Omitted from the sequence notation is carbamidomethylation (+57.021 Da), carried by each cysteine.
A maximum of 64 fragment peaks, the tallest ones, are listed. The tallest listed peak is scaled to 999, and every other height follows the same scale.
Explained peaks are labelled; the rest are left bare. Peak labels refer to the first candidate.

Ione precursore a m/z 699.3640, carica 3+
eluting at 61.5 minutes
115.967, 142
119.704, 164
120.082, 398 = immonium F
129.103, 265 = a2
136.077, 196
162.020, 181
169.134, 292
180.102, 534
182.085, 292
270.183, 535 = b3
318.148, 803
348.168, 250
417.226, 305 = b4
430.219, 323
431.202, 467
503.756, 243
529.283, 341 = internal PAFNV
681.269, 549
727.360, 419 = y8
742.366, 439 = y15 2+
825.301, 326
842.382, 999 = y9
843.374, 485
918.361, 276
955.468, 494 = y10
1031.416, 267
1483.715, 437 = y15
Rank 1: GVIM[Oxidation]PVPAFNVIN[Deamidated]GGSHAGNK
Reliability: fairly high
Could also be: n/a
PTMs: oxidation on M4 and deamidation on N13 | Molecular formula: C92H146N26O28S | Precursor mass error: +8.6 ppm | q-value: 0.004 | Observed mass: 2095.070 Da

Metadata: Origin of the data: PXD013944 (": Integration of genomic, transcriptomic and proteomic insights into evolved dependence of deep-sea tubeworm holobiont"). The sample: organism: Paraescarpia echinospica with endosymbiont; material: trophosome; setting: deep-sea cold seep. For digestion, trypsin was used. Acquired on LTQ Orbitrap.